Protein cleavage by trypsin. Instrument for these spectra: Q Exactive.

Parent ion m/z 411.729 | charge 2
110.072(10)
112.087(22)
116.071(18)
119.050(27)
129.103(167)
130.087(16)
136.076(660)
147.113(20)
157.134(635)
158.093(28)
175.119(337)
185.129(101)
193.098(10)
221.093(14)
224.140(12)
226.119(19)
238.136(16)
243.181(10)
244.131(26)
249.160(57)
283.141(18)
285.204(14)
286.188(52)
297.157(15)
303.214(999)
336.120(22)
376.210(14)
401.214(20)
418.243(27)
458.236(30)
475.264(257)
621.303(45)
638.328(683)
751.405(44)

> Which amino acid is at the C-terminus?
Arginine, symbol R.

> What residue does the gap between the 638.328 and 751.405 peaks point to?
Peak-to-peak difference 113.077; matches leucine or isoleucine (L/I), residue mass 113.084.

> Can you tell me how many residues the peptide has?
It contains 7 residues.

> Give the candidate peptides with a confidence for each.
1. ALYGDKR (confidence 99%)

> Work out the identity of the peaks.
303.214 [y2], 638.328 [y5], 136.076 [immonium Y], 157.134 [a2], 175.119 [y1], 475.264 [y4], 185.129 [b2], 286.188 [y2-NH3], 621.303 [y5-NH3], 751.405 [y6], 458.236 [y4-NH3], 158.093 [y1-NH3], 418.243 [y3], 244.131 [DK internal], 112.087 [immonium R-NH3], 336.120 [YGD internal], 401.214 [y3-NH3], 238.136 [y4++], 221.093 [YG internal], 376.210 [y6++], 285.204 [y2-H2O], 193.098 [YG-CO internal]

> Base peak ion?
The identity of the m/z 303.214 peak is y2: the last 2 residues (KR), charge 1+.